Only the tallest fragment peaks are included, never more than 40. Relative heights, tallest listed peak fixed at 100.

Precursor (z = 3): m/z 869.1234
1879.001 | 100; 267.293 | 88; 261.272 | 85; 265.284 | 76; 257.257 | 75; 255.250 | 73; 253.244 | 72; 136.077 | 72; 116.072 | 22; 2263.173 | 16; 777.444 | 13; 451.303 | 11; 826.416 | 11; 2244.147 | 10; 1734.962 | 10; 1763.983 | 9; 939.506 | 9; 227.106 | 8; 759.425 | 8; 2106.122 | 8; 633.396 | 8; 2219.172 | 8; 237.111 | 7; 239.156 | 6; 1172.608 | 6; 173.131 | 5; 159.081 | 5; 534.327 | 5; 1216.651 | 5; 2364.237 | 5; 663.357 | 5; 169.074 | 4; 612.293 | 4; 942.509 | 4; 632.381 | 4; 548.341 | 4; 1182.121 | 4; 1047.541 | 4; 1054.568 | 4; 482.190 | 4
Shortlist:
1. (tmtpro)-TGAVGSYIYDK(tmtpro)DPEGTVQP | favoured, 70%
Measured neutral mass: 2604.348 Da
Identified fragments: 116.072 is y1, 136.077 is Imm-Y, 227.106 is y2-NH3, 534.327 is b3, 612.293 is y6-H2O, 633.396 is b4, 759.425 is b6-H2O, 777.444 is b6, 1172.608 is b17-H2O 2+, 1216.651 is b9, 1763.983 is b11, 1879.001 is b12, 2263.173 is b16

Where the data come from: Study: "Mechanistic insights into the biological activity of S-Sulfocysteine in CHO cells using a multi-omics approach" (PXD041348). Organism of origin: Cricetulus griseus. Sample conditions: run type: fraction series; strain: CHO-K1 GS; material: cells; extract: tryptic peptides, high pH reversed-phase fraction; fraction: fraction 2. The proteins underwent trypsin digestion. The data come from timsTOF Pro.